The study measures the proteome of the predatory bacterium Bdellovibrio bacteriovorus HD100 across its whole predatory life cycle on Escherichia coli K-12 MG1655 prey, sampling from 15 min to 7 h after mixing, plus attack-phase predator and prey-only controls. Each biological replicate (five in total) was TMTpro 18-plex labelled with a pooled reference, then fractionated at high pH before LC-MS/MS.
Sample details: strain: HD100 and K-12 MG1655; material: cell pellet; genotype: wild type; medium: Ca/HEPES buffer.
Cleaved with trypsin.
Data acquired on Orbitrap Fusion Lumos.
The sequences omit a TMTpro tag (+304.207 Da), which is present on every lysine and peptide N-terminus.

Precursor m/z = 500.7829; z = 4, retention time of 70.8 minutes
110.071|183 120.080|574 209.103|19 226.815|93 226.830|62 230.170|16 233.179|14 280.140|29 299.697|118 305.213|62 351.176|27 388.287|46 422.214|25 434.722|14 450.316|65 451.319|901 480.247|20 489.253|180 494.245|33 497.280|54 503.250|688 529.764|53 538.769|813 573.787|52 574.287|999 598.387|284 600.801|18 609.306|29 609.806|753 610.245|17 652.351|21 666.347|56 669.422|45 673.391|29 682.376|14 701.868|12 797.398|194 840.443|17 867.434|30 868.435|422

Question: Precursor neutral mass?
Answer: 1999.102 Da, calculated as (m/z − 1.00728) × 4.

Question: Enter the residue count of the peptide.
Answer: 13 residues.

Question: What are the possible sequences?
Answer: TEFDAHAAALAFK - 0.99

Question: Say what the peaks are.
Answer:
- Imm-H, 110.071
- Imm-F, 120.080
- AH internal, 209.103
- AHA internal, 280.140
- y2^2+, 299.697
- cleaved tag, 305.213
- AHAA internal, 351.176
- y1, 451.319
- b6-18^2+, 494.245
- b6^2+, 503.250
- b7-18^2+, 529.764
- b7^2+, 538.769
- b8^2+, 574.287
- y2, 598.387
- b9-18^2+, 600.801
- b9^2+, 609.806
- b10^2+, 666.347
- y3, 669.422
- b3, 682.376
- b11^2+, 701.868
- b4, 797.398
- a5, 840.443
- b5, 868.435

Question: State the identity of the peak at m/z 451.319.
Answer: Identity of m/z 451.319: y1 - the last residue (K), charge 1+.

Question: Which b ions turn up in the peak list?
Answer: b3, b4, b5, b6, b7, b8, b9, b10 and b11.

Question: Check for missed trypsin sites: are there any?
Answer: Zero missed sites.